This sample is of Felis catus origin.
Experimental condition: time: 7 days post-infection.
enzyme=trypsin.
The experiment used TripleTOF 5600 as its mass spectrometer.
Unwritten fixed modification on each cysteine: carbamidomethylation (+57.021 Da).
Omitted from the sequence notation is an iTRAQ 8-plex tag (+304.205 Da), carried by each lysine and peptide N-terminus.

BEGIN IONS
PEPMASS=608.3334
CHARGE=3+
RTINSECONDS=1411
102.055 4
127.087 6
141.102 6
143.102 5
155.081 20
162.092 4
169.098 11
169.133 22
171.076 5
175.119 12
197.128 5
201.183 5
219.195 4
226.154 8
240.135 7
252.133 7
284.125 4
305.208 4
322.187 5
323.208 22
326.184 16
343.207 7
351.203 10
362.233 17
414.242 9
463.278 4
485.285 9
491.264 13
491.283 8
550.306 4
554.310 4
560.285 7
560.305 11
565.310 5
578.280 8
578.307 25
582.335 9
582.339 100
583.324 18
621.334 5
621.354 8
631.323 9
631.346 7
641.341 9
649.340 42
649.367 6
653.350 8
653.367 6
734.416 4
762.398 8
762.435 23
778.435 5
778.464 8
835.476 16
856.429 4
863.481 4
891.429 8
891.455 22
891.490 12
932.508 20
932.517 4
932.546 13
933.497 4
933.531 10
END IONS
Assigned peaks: 175.119 = y1; 343.207 = y3; 414.242 = y4; 485.285 = y5; 582.335 = y6; 778.464 = y8; 835.476 = y9; 932.517 = y10; 362.233 = b1; 491.283 = b2; 578.307 = b3; 649.340 = b4; 762.435 = b5; 891.455 = b6; 326.184 = y3-NH3; 565.310 = y6-NH3; 560.305 = b3-H2O; 631.346 = b4-H2O; 463.278 = a2; 550.306 = a3; 240.135 = internal PAA; 252.133 = internal PGP; 284.125 = internal EPG; 351.203 = internal PGPV; 102.055 = immonium E
Leading candidate: GESALEPGPVPAAPAR [0.99]
Monoisotopic mass: 1821.9892 Da
Error: -5.9 ppm
Matched intensity: 41%
Cleavages seen: 13 of 15
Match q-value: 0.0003
Protein match: Caveolae associated protein 3 (CAVIN3, A0ABI7YX38)
Position in protein: 2-17
Organism: Felis catus
Neutral mass: 1821.978 Da